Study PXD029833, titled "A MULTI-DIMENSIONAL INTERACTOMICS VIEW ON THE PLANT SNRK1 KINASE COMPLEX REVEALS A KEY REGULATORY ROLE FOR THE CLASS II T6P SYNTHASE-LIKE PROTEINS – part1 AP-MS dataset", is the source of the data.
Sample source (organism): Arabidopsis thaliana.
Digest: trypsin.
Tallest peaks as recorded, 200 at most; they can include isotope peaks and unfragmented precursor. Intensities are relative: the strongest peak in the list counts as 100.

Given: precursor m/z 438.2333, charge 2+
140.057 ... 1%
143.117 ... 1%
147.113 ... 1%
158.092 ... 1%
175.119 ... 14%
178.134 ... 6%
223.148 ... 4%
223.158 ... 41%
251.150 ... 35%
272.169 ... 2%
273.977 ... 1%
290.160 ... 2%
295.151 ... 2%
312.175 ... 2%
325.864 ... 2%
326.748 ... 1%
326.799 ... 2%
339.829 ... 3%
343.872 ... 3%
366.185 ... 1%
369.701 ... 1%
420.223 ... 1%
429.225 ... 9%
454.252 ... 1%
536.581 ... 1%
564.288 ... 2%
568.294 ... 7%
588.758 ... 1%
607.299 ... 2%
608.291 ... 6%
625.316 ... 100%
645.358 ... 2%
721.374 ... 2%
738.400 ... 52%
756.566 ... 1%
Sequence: HLGNAAHR
Certainty: very strong, 99%
PTMs: none; Calculated monoisotopic mass: 874.4522 Da; Share of listed intensity explained: 89%; Cleavages seen: 6 of 7; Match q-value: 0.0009
Labelled peaks: 175.119 y1 +R, 312.175 y2 +H, 454.252 y4 +AA, 568.294 y5 +N, 625.316 y6 +G, 738.400 y7 +L, 369.701 y7 2+, 251.150 b2 +HL, 564.288 b6, 158.092 y1-NH3, 295.151 y2-NH3, 366.185 y3-NH3, 608.291 y6-NH3, 721.374 y7-NH3, 290.160 b3-H2O, 223.158 a2, 429.225 prec-H2O 2+